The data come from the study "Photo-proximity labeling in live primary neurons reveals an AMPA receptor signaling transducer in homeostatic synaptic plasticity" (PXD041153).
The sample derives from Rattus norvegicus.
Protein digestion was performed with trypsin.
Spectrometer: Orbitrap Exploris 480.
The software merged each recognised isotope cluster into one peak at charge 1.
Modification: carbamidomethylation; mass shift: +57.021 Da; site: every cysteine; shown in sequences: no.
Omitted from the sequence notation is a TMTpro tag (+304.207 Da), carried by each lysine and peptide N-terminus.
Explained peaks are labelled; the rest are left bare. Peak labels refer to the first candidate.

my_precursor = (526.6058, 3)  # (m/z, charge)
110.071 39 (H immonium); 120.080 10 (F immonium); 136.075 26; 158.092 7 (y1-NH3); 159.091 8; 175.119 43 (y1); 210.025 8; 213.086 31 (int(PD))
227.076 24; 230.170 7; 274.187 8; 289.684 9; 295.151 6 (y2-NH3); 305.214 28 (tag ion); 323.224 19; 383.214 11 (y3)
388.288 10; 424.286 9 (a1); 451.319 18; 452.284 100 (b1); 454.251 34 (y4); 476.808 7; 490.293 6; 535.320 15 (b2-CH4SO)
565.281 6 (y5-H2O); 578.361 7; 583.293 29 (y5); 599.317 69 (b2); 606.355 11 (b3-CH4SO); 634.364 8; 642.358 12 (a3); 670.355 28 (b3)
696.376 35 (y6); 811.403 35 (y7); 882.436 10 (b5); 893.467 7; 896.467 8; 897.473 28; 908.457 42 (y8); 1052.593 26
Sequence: FM(+15.99)APDIEAAHR
Posterior probability: 99%
PTMs: oxidation on M2 | Precursor mass error: -2.3 ppm | Intensity explained: 72% | Organism: Rattus norvegicus